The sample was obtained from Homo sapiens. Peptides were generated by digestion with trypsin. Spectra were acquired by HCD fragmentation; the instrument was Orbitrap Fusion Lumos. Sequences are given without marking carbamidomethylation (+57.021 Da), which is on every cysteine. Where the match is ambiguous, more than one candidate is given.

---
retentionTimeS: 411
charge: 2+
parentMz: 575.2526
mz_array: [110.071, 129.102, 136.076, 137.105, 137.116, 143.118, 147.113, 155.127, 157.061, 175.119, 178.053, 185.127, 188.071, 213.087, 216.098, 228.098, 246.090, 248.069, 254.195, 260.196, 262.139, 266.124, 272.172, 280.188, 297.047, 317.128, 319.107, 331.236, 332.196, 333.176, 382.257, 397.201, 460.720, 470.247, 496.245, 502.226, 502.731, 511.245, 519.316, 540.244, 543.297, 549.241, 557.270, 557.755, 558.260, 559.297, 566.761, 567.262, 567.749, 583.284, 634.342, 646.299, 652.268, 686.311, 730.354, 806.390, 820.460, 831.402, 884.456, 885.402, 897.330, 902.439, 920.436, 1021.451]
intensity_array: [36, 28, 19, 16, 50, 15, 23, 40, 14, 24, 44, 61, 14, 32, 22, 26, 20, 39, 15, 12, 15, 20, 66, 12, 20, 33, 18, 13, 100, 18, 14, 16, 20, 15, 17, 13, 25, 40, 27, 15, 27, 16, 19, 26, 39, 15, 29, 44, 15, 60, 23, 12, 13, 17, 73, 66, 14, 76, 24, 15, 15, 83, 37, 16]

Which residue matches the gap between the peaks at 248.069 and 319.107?
Observed difference: 71.038. Matching residue: alanine (A). Residue mass: 71.037.

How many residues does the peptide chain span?
Peptide length = 10 residues.

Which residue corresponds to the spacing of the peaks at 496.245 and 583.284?
Gap of 87.039 observed, consistent with residue mass 87.032 for serine (S).

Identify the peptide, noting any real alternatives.
SCATFSSSHR[+10.0083]
Confidence in the match: 99%

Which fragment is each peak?
imm(H) (110.071); y1 (185.127); b2 (248.069); b3 (319.107); y4 (496.245); y5 (583.284); y6 (730.354); y7 (831.402); y8-NH3 (885.402); y8 (902.439)

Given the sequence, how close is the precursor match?
theoretical_mz=575.2527; error=-0.2 ppm.

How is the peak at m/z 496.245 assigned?
Ion y4 is the peak at m/z 496.245: the last 4 residues (SSHR), charge 1+.

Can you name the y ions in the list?
y1, y4, y5, y6, y7 and y8.